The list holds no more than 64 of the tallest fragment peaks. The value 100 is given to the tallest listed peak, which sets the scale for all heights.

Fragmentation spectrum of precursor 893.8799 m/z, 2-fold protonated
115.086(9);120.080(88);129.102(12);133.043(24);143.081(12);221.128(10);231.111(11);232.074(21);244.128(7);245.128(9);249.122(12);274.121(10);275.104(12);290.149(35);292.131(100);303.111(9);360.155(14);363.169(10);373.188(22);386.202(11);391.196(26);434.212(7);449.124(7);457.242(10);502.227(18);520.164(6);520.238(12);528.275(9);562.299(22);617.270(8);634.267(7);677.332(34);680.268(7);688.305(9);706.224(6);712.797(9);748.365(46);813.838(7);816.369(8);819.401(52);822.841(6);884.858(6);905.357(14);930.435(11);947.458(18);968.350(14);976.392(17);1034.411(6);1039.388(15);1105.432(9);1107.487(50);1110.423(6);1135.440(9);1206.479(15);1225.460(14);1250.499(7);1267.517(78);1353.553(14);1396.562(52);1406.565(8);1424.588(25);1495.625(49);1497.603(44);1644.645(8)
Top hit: AAFTEC[+57.0215]C[+57.0215]QAADKAAC[+57.0215]L
Assignment confidence: 0.99
Other contenders: none found
Modified residues: carbamidomethylation on C6, carbamidomethylation on C7 and carbamidomethylation on C15 | Molecular formula: C72H115N21O26S3 | Calculated mass: 1785.7484 Da | Matched intensity: 85% | Bond coverage: 13 of 15 | Source protein: Albumin (ALB, P02768) | Protein positions: 187-202 | Observed mass: 1785.745 Da
Annotation:
115.086(9) "a2";120.080(88) "F immonium";129.102(12) "?";133.043(24) "C(cam) immonium";143.081(12) "b2";221.128(10) "int FT-CO";231.111(11) "int FT-H2O";232.074(21) "int AC[+57.0215]";244.128(7) "int DK";245.128(9) "?";249.122(12) "int FT";274.121(10) "y2-H2O";275.104(12) "?";290.149(35) "b3";292.131(100) "y2";303.111(9) "int AAC[+57.0215]";360.155(14) "?";363.169(10) "y3";373.188(22) "b4-H2O";386.202(11) "int AADK";391.196(26) "b4";434.212(7) "?";449.124(7) "int C[+57.0215]C[+57.0215]Q";457.242(10) "?";502.227(18) "b5-H2O";520.164(6) "int C[+57.0215]C[+57.0215]QA";520.238(12) "b5";528.275(9) "?";562.299(22) "y5";617.270(8) "?";634.267(7) "y11^2";677.332(34) "y6";680.268(7) "b6";688.305(9) "?";706.224(6) "?";712.797(9) "b13^2";748.365(46) "y7";813.838(7) "y14-H2O^2";816.369(8) "?";819.401(52) "y8";822.841(6) "y14^2";884.858(6) "?";905.357(14) "?";930.435(11) "y9-NH3";947.458(18) "y9";968.350(14) "b8";976.392(17) "?";1034.411(6) "?";1039.388(15) "b9";1105.432(9) "?";1107.487(50) "y10";1110.423(6) "b10";1135.440(9) "?";1206.479(15) "?";1225.460(14) "b11";1250.499(7) "y11-NH3";1267.517(78) "y11";1353.553(14) "b12";1396.562(52) "y12";1406.565(8) "b13-H2O";1424.588(25) "b13";1495.625(49) "b14";1497.603(44) "y13";1644.645(8) "?"

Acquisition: Biological source: Homo sapiens. MS2 fragmentation method: HCD.